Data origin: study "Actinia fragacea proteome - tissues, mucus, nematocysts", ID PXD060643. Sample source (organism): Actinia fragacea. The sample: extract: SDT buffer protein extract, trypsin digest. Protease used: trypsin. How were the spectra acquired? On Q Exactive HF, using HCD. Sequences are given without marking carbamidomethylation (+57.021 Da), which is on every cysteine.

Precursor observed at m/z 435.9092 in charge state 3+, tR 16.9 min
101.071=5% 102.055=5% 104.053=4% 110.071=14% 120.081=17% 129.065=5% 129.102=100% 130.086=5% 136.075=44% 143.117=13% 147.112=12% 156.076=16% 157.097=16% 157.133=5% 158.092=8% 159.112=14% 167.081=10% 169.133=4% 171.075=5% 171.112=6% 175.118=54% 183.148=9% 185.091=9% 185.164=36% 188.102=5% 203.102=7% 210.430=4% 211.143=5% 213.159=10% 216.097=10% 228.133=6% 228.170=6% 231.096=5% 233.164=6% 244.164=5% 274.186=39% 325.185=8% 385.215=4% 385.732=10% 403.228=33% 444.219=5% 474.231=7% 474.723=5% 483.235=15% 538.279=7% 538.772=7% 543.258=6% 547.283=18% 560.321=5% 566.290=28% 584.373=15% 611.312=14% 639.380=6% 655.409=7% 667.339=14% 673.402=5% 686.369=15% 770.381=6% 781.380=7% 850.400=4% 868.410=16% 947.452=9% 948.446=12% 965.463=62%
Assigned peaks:
ion	m/z
y1 +R	175.118
y2 +V	274.186
y3 +E	403.228
y4 +Y	566.290
y5 +T	667.339
y6 +N	781.380
y7 +S	868.410
y8 +P	965.463
y8++	483.235
y9++ +K	547.283
b2 +IV	213.159
b6	639.380
y1-NH3	158.092
y3-H2O	385.215
y7-H2O	850.400
y8-H2O	947.452
y8-NH3	948.446
y8-H2O++	474.231
y8-NH3++	474.723
y9-H2O++	538.279
y9-NH3++	538.772
b4-NH3++	211.143
a2	185.164
int(PS-CO)	157.097
int(PS-H2O)	167.081
int(PS)	185.091
int(NT-CO)	188.102
int(NT)	216.097
int(VK)	228.170
immonium E	102.055
immonium Y	136.075
Sequence: IVKPSNTYEVR (99%)
Calculated monoisotopic mass: 1304.7089 Da; Matched intensity: 58%; Cleavages seen: 9 of 10; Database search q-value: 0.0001; Protein match: Calreticulin (LOC116307343, A0A6P8J0L6); Position in protein: 174-184; Neutral mass: 1304.706 Da; Cleavage: one end was not made by the enzyme